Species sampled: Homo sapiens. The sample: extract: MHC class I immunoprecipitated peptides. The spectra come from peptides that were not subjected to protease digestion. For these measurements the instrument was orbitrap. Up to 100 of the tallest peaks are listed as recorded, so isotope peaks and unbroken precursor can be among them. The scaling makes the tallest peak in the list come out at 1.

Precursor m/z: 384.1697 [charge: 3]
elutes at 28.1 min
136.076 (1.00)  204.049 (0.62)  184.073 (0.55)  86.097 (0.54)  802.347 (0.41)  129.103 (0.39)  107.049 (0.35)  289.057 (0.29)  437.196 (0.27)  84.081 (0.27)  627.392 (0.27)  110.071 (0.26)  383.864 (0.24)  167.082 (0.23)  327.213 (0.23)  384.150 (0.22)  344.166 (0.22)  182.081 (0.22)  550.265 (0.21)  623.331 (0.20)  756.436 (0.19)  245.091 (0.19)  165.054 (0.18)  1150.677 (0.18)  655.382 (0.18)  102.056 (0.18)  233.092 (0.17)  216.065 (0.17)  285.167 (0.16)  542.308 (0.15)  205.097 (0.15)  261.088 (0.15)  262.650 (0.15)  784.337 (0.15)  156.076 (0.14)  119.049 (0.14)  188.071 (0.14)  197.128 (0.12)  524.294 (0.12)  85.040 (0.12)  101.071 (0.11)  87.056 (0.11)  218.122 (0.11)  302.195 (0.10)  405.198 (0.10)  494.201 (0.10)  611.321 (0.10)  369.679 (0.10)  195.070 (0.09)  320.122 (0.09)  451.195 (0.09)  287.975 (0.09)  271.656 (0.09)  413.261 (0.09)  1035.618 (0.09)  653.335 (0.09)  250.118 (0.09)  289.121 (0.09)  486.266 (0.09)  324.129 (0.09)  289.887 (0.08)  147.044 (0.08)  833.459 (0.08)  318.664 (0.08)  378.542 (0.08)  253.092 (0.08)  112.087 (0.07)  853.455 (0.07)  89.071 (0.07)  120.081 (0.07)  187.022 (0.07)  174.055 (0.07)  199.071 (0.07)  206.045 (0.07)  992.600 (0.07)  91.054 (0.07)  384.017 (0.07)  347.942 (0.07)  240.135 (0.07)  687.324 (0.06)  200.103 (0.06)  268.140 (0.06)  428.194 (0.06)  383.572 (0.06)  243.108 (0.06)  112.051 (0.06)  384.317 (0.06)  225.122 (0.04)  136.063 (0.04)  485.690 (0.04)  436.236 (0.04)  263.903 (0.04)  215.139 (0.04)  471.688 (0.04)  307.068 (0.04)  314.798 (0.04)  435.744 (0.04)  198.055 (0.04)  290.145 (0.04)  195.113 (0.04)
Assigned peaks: a1 87.056 | E immonium 102.056 | H immonium 110.071 | R-NH3 immonium 112.087 | Y immonium 136.076 | a2 250.118 | b2-NH3 261.088 | internal ADH 324.129 | y5++ 344.166 | y7-CH4SO++ 405.198 | y7-H2O++ 428.194 | y7++ 437.196 | y3 451.195 | y4-CH4SO 486.266 | y4 550.265 | y5 687.324 | y6-H2O 784.337 | y6 802.347
Assignment: NYADHVREM[Oxidation] (prob. 0.99)
Modifications: oxidation on M9
Monoisotopic mass: 1149.4873 Da
Backbone bonds with an ion: 5 of 8
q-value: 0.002
Source protein: Oxaloacetate tautomerase FAHD1, mitochondrial (FAHD1, Q6P587)
Neutral mass: 1149.487 Da
Stretches of unproven order: N1-Y2, R7-M9